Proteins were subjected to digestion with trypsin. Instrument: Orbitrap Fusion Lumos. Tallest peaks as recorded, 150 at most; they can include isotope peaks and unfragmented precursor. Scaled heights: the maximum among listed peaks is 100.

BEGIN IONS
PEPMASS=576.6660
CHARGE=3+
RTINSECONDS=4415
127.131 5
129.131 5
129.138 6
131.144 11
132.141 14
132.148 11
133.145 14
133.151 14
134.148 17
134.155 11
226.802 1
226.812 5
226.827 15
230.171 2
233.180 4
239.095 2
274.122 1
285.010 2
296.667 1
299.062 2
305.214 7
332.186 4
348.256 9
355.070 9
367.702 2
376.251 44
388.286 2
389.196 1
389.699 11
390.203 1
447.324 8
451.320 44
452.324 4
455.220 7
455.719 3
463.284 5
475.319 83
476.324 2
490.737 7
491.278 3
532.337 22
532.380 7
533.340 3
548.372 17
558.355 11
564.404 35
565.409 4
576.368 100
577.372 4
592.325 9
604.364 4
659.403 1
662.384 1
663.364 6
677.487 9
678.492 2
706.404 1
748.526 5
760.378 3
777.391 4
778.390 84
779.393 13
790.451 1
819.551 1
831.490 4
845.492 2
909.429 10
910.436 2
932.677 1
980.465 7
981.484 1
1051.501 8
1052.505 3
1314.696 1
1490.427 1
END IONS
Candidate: [TMTpro]-ASQ[Deamidated]ADMAALIK[TMTpro]
How sure: 99%
PTMs: a TMTpro tag on the N-terminus, deamidation on Q3 and a TMTpro tag on K11 | Mass error: -1.3 ppm | Backbone bonds with an ion: 10 of 10 | Taxon: Bdellovibrio bacteriovorus
Annotation: [(451.32, "y1"), (564.40, "y2"), (677.49, "y3"), (748.53, "y4"), (819.55, "y5"), (376.25, "b1"), (463.28, "b2"), (592.33, "b3"), (663.36, "b4"), (778.39, "b5"), (909.43, "b6"), (980.47, "b7"), (1051.50, "b8"), (760.38, "b5-H2O"), (348.26, "a1"), (274.12, "int(MAA)"), (305.21, "cleaved tag"), (127.13, "reporter ion"), (129.13, "reporter ion"), (129.14, "reporter ion"), (131.14, "reporter ion"), (132.14, "reporter ion"), (132.15, "reporter ion"), (133.15, "reporter ion"), (133.15, "reporter ion"), (134.15, "reporter ion"), (134.16, "reporter ion"), (452.32, "y1 iso1"), (565.41, "y2 iso1"), (678.49, "y3 iso1"), (779.39, "b5 iso1"), (910.44, "b6 iso1"), (1052.51, "b8 iso1")]